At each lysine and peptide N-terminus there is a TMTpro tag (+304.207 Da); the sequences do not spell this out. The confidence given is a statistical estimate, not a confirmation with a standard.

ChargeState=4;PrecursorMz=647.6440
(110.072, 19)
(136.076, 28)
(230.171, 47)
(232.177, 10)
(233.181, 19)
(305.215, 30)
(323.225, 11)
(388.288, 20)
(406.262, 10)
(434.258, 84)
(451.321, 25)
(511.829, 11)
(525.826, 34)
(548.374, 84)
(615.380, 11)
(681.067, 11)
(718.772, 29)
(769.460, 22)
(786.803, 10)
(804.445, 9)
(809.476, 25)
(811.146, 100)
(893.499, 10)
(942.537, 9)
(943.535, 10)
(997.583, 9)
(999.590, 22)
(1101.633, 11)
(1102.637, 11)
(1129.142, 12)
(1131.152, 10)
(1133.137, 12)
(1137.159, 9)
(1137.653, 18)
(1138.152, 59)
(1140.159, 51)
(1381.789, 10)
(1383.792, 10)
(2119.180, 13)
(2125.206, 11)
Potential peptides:
* EPSKPTETEKPK 0.90
Molecular formula: C91[13C]28H199N19[15N]8O34
Error: +3.6 ppm
Intensity explained: 35%
Backbone bonds with an ion: 5 of 11
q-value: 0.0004
Protein match: Neurofilament heavy polypeptide (Nefh, P19246)
Protein's organism: Mus musculus
Peak identities: 451.321 (y1), 548.374 (y2), 769.460 (y8++), 718.772 (y11+++), 434.258 (b1), 525.826 (b4++), 804.445 (b9++), 406.262 (a1), 305.215 (whole tag)

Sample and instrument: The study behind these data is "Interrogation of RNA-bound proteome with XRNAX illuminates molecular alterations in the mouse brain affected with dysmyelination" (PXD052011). Biological source: Mus musculus. Sample details: material: whole brain. The protein sample was treated with trypsin for digestion. The instrument was Q Exactive HF-X, and the fragmentation method was HCD.